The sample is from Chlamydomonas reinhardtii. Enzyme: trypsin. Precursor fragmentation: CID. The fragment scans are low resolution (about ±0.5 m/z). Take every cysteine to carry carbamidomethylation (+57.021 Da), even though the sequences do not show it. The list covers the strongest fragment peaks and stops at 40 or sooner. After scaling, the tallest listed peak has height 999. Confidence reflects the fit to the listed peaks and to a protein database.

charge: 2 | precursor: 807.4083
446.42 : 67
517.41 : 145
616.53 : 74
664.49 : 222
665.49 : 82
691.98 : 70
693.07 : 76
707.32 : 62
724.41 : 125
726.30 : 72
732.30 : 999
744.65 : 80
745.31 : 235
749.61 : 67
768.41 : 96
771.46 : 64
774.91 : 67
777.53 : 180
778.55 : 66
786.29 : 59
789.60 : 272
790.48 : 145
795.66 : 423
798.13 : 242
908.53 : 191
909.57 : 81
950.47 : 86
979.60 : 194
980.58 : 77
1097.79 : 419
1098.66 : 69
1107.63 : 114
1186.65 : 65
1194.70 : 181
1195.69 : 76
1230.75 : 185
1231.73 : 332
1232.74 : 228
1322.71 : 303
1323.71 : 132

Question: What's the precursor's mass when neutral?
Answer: Neutral mass: 1612.802 Da; formula: (m/z − 1.00728) × 2.

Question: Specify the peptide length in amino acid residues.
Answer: Residue count: 15.

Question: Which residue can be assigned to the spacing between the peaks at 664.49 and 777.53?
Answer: The residue matching the gap of 113.04 is leucine or isoleucine (L/I), residue mass 113.08.

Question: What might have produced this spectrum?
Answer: YQGASQAMLFATGLR - 99%

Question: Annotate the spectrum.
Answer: 446.42 y4, 517.41 y5, 664.49 y6, 777.53 y7, 908.53 y8, 979.60 y9, 1107.63 y10, 1194.70 y11, 1322.71 y13, 950.47 b9, 665.49 y6 M+1, 778.55 y7 M+1, 909.57 y8 M+1, 980.58 y9 M+1, 1195.69 y11 M+1, 1323.71 y13 M+1

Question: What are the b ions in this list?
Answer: b9.

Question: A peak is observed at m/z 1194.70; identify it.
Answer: Identity of m/z 1194.70: y11 - the last 11 residues (SQAMLFATGLR), charge 1+.